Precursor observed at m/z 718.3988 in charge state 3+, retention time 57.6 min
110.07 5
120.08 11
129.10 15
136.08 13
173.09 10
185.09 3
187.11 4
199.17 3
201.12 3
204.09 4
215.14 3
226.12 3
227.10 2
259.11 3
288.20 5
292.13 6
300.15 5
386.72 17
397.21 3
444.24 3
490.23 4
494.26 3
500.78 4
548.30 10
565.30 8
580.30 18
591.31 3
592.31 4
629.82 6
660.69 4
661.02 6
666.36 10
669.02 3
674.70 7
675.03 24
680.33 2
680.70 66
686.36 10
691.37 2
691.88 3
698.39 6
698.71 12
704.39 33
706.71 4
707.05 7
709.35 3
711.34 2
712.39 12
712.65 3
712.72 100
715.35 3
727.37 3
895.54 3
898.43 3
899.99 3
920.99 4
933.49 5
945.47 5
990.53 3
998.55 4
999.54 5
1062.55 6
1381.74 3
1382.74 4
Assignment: RRIQLVEEELDRAQERL 0.90
Molecular formula: C90H157N31O30
Error: +1.5 ppm
Backbone bonds with an ion: 8 of 16
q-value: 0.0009
Fragment ions:
110.07 5 = n/a
120.08 11 = n/a
129.10 15 = n/a
136.08 13 = n/a
173.09 10 = n/a
185.09 3 = n/a
187.11 4 = n/a
199.17 3 = n/a
201.12 3 = n/a
204.09 4 = n/a
215.14 3 = n/a
226.12 3 = n/a
227.10 2 = n/a
259.11 3 = n/a
288.20 5 = y2
292.13 6 = n/a
300.15 5 = n/a
386.72 17 = y6++
397.21 3 = n/a
444.24 3 = y7++
490.23 4 = n/a
494.26 3 = n/a
500.78 4 = y8++
548.30 10 = n/a
565.30 8 = y9++
580.30 18 = n/a
591.31 3 = n/a
592.31 4 = n/a
629.82 6 = y10++
660.69 4 = n/a
661.02 6 = n/a
666.36 10 = y16+++
669.02 3 = n/a
674.70 7 = n/a
675.03 24 = n/a
680.33 2 = n/a
680.70 66 = n/a
686.36 10 = n/a
691.37 2 = b11++
691.88 3 = b11++ isotope
698.39 6 = n/a
698.71 12 = n/a
704.39 33 = n/a
706.71 4 = n/a
707.05 7 = n/a
709.35 3 = n/a
711.34 2 = n/a
712.39 12 = parent-H2O+++
712.65 3 = n/a
712.72 100 = parent-NH3+++
715.35 3 = n/a
727.37 3 = n/a
895.54 3 = b7
898.43 3 = n/a
899.99 3 = n/a
920.99 4 = y15++
933.49 5 = b15++
945.47 5 = n/a
990.53 3 = y16-NH3++
998.55 4 = n/a
999.54 5 = n/a
1062.55 6 = n/a
1381.74 3 = b11
1382.74 4 = b11 isotope

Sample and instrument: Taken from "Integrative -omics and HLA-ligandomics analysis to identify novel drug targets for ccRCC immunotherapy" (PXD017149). The analysed material came from Homo sapiens. Sample details: material: tumor tissue; clinical group: clear cell renal cell carcinoma; extract: HLA class II peptides (Tü39 and L243 immunoprecipitation). These peptides were analyzed without prior protease digestion. The fragmentation method was HCD, and the measurements were made on LTQ Orbitrap.